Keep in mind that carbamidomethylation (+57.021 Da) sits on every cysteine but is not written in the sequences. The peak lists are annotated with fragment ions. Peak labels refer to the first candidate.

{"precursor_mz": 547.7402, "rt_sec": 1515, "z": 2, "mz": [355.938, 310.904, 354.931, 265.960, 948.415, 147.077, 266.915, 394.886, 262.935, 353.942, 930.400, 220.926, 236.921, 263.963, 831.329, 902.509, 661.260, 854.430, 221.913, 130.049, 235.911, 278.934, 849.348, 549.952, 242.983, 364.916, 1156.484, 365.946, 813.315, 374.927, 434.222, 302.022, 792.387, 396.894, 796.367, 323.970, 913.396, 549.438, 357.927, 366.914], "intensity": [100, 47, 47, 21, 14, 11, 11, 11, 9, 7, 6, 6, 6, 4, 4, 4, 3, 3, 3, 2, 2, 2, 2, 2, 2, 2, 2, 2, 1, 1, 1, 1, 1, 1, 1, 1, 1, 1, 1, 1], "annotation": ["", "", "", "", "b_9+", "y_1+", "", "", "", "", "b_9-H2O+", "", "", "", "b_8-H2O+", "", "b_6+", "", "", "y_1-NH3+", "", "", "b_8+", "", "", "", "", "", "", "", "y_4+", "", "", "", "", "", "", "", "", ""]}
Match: MQQEGSSTVQ
Conf.: fair
Alternative assignments: M(ox)QQEGASTVQ (speculative)
Different peptides fit this precursor.
Precursor neutral mass: 1093.466 Da

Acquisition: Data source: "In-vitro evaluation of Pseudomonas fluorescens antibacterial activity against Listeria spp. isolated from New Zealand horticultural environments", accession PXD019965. Sample source (organism): Pseudomonas fluorescens. Cultures grown 24 h in BHI broth, pelleted; whole-cell lysates urea-denatured, cysteines alkylated with iodoacetamide, trypsin digested; nanoLC-MS/MS on TripleTOF 6600 with information-dependent acquisition, ProteinPilot search against UniProt P. fluorescens. Sample details: material: cells; medium: BHI broth; time: 24 h growth; extract: whole-cell lysate, tryptic digest. The digesting enzyme was trypsin. MS/MS acquired on TripleTOF 6600.